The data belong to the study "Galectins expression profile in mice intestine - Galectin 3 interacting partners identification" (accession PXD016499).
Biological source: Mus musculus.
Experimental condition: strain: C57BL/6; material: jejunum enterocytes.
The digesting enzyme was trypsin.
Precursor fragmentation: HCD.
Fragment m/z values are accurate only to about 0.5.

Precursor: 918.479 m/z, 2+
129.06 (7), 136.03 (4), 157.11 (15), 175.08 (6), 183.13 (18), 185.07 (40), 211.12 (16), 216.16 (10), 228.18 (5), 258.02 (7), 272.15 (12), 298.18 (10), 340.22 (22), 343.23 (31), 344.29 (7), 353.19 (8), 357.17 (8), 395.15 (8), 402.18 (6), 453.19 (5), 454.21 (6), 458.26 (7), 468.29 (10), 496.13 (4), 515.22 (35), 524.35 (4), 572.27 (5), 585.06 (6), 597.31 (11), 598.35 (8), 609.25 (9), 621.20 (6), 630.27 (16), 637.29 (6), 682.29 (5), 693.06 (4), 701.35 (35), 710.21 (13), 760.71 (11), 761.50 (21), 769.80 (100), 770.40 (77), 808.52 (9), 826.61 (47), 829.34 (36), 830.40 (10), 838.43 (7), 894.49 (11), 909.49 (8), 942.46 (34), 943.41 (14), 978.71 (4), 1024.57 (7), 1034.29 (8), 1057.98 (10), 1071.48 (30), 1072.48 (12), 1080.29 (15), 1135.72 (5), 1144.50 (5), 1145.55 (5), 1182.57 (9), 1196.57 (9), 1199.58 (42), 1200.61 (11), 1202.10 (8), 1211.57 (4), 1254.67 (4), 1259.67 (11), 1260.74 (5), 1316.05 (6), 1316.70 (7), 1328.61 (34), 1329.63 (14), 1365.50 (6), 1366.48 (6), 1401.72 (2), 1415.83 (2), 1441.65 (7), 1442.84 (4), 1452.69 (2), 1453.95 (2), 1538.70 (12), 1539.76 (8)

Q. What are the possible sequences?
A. ALLPLEQELQADGDAPR
Estimated probability: 0.99

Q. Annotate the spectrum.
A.
- 175.08: y1
- 272.15: y2
- 343.23: y3
- 458.26: y4
- 515.22: y5
- 630.27: y6
- 701.35: y7
- 829.34: y8
- 942.46: y9
- 1071.48: y10
- 1199.58: y11
- 1328.61: y12
- 1441.65: y13
- 1538.70: y14
- 769.80: y14 2+
- 826.61: y15 2+
- 185.07: b2
- 298.18: b3
- 395.15: b4
- 637.29: b6
- 894.49: b8
- 1135.72: b10
- 1182.57: y11-NH3
- 157.11: a2 or y1-H2O
- 909.49: precursor-H2O 2+
- 830.40: y8 isotope
- 943.41: y9 isotope
- 1072.48: y10 isotope
- 1200.61: y11 isotope
- 1329.63: y12 isotope
- 1442.84: y13 isotope
- 1539.76: y14 isotope

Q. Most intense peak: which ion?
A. For m/z 769.80, the assignment is y14 2+: the last 14 residues (PLEQELQADGDAPR), charge 2+.